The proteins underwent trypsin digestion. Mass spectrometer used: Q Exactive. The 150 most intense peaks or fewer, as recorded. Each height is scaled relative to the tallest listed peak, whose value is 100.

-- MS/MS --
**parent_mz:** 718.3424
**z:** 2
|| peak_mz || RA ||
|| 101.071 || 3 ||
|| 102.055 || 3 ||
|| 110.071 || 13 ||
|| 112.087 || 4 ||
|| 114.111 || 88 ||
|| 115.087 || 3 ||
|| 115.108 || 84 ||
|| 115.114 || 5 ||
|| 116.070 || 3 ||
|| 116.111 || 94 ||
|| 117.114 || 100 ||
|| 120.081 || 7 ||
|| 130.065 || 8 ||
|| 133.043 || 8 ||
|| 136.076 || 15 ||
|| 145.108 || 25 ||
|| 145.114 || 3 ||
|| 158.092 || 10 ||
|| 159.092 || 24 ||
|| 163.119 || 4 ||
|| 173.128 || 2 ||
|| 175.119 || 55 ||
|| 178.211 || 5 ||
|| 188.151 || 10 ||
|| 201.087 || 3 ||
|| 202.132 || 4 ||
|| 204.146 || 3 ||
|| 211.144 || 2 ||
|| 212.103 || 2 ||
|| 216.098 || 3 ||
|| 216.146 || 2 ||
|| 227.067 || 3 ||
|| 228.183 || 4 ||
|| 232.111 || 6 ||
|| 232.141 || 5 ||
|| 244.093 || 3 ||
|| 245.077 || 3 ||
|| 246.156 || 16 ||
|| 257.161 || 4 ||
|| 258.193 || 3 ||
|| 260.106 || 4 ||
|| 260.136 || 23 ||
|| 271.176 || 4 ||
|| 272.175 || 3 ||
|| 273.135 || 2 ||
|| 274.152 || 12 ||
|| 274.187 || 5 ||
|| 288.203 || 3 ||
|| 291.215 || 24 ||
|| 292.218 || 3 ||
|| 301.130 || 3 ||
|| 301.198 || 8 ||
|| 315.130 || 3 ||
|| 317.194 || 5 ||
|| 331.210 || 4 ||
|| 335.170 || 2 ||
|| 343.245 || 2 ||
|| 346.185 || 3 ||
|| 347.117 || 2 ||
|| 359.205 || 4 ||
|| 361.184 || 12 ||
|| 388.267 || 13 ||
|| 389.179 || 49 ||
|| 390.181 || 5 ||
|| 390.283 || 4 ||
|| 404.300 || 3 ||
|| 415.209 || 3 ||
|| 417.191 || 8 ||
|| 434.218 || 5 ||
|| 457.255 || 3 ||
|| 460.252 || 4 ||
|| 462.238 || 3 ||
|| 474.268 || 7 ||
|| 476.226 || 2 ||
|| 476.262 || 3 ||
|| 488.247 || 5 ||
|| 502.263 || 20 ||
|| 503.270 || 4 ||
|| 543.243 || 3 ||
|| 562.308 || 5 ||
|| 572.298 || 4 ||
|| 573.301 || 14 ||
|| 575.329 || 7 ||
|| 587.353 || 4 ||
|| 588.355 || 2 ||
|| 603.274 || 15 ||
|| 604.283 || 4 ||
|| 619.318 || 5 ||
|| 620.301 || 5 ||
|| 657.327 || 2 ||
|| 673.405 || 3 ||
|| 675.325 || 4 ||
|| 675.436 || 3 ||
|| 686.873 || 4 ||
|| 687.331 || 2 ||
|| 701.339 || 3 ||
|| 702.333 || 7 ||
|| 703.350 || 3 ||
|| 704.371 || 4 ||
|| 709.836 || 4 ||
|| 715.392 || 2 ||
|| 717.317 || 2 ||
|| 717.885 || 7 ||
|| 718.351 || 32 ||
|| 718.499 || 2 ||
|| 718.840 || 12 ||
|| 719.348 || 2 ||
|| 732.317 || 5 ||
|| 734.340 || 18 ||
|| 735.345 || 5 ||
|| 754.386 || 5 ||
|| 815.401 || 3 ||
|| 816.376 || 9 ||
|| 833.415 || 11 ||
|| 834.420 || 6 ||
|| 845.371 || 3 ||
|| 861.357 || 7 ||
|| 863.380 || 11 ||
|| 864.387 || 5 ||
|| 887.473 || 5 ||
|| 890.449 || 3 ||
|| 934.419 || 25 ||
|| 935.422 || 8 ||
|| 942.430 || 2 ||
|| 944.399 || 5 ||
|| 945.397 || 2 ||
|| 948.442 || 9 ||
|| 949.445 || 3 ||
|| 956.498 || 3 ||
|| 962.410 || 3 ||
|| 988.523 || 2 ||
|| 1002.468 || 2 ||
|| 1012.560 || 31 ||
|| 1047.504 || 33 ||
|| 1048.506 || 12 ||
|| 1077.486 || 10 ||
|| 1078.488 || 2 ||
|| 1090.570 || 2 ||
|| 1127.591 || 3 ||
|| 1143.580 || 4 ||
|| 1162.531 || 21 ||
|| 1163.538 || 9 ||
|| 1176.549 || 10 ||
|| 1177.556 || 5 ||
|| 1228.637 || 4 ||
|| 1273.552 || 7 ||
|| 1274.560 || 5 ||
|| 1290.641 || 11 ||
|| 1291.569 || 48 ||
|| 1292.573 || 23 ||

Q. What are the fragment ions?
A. 175.12 y_1, 274.19 y_2, 434.22 y_3, 620.30 y_4, 734.34 y_5, 863.38 y_6, 934.42 y_7, 1047.50 y_8, 1162.53 y_9, 274.15 b_1, 389.18 b_2, 502.26 b_3, 573.30 b_4, 1002.47 b_7, 158.09 y_1-NH3, 257.16 y_2-NH3, 417.19 y_3-NH3, 603.27 y_4-NH3, 845.37 y_6-H2O, 246.16 a_1, 361.18 a_2, 474.27 a_3, 201.09 int. AE, 216.10 int. EN-CO, 232.11 int. C[Carbamidomethyl]V-CO, 244.09 int. EN, 260.11 int. C[Carbamidomethyl]V, 273.14 int. NW-CO, 301.13 int. NW, 315.13 int. AEN, 347.12 int. WC[Carbamidomethyl], 102.06 E immonium, 112.09 R-NH3 immonium, 133.04 C(cam) immonium, 159.09 W immonium, 145.11 whole tag, 114.11 reporter ion, 115.11 reporter ion, 115.11 reporter ion, 116.11 reporter ion, 117.11 reporter ion, 390.18 b_2 isotope, 503.27 b_3 isotope, 604.28 y_4-NH3 isotope, 735.35 y_5 isotope, 864.39 y_6 isotope, 935.42 y_7 isotope, 1048.51 y_8 isotope, 1163.54 y_9 isotope

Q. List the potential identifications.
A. [iTRAQ4plex]-EDLAENWC[Carbamidomethyl]VR [high, 99%]
Another precursor seems to contribute: [iTRAQ4plex]-DVEDEETWIR, charge 2, m/z 718.34; its peaks: 288.20 y_2, 359.21 b_2, 488.25 b_3, 575.33 y_4, 704.37 y_5, 732.32 b_5, 833.42 y_6, 861.36 b_6, 948.44 y_7, 962.41 b_7, 1077.49 y_8, 1176.55 y_9